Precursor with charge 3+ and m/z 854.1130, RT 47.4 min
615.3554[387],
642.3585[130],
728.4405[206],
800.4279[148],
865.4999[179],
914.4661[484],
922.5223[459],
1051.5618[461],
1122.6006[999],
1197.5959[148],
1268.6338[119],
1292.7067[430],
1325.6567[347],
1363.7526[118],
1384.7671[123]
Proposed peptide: ARAETLSAGGPGEAGIAEGHLQQALR 0.90
Elemental formula: C107H178N36O37 | Calculated monoisotopic mass: 2559.3154 Da | Share of listed intensity explained: 97% | Observed mass: 2559.317 Da
What each peak is: 1122.6006: y10; 914.4661: b10; 1051.5618: y9; 922.5223: y8; 1292.7067: y12; 615.3554: y5; 1325.6567: b15; 728.4405: y6; 865.4999: y7; 1197.5959: b13; 800.4279: b8; 642.3585: b6; 1268.6338: b14; 1363.7526: y13

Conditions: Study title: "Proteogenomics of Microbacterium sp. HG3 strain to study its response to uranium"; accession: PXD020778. The sample was obtained from Microbacterium sp. Sample details: strain: HG3. Protein cleavage by trypsin. Data acquired on Q Exactive HF.